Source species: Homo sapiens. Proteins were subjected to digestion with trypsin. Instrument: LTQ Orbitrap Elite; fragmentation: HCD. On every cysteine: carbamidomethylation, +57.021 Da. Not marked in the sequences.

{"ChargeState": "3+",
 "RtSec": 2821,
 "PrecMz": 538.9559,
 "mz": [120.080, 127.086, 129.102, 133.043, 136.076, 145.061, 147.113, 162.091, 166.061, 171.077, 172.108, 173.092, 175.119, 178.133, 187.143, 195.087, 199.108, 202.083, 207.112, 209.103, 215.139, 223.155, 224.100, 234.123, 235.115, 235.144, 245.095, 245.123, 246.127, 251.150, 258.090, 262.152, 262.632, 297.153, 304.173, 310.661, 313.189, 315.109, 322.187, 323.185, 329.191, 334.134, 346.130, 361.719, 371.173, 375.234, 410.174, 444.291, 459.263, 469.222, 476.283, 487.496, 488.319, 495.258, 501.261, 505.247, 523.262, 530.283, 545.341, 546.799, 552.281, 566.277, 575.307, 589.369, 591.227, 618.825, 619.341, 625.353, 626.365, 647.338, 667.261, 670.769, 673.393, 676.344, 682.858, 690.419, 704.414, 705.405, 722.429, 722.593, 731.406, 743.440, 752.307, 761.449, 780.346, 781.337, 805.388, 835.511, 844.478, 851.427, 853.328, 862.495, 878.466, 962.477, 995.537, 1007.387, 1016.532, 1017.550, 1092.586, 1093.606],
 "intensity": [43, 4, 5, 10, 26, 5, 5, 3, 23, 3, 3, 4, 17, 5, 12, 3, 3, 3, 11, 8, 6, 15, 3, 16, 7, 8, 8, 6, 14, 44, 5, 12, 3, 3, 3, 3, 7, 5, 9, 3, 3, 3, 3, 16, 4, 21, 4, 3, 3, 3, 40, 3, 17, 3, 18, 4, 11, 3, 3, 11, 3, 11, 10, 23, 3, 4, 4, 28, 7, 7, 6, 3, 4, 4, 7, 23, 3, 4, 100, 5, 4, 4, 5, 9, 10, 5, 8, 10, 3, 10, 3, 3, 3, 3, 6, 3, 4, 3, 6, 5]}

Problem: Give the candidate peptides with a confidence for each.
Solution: LHAGSGPCLPHLLSR
Estimated confidence: 99%
Runners-up: nothing close

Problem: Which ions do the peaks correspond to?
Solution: 133.043 = immonium C(cam), 175.119 = y_1, 202.083 = int. GSG, 223.155 = a_2, 245.123 = y_2-17, 251.150 = b_2, 262.152 = y_2, 304.173 = b_3-18, 310.661 = b_7^2+, 313.189 = y_5^2+, 322.187 = b_3, 361.719 = y_6^2+, 371.173 = int. PCL, 375.234 = y_3, 488.319 = y_4, 501.261 = y_14^3+, 505.247 = b_6-18, 523.262 = b_6, 546.799 = y_9^2+, 575.307 = y_10^2+, 618.825 = y_11^2+, 647.338 = y_12^2+, 682.858 = y_13^2+, 704.414 = y_6-18, 705.405 = y_6-17, 722.429 = y_6, 780.346 = b_8, 835.511 = y_7, 995.537 = y_8, 1092.586 = y_9